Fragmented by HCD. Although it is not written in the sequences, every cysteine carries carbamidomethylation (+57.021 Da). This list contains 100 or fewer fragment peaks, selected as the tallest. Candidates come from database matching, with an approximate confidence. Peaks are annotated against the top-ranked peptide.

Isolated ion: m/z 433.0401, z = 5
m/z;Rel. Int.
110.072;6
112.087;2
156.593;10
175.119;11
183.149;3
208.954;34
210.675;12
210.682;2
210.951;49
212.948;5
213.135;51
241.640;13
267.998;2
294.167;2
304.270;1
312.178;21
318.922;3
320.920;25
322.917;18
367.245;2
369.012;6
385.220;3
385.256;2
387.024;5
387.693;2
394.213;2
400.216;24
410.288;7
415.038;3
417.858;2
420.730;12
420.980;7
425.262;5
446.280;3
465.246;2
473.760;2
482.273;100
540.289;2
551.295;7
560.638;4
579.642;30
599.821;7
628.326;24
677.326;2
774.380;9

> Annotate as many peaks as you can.
imm(H) = 110.072, imm(R-17) = 112.087, y2^2 = 156.593, y1 = 175.119, a2 = 183.149, y3^2 = 213.135, b4^2 = 241.640, y2-18 = 294.167, y2 = 312.178, b3 = 367.245, int(IRD) = 385.220, y9^3 = 400.216, y3 = 425.262, b4-17 = 465.246, b8-17^2 = 473.760, b4 = 482.273, y4 = 540.289, y8^2 = 551.295, y13^3 = 560.638, b14^3 = 579.642, y9^2 = 599.821, int(PYRELD) = 774.380

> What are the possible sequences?
PIRDPLRDPYRELDIHR
ID confidence: 0.99
Other contenders: none

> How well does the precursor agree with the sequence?
That is an error of +4.1 ppm, since the calculated m/z is 433.0383.

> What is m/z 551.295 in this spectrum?
The ion y8^2 accounts for m/z 551.295: the last 8 residues (YRELDIHR), charge 2+.

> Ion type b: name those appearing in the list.
b3, b4 and b14.

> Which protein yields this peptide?
Autism susceptibility gene 2 protein (AUTS2, Q8WXX7), residues 1070 to 1086.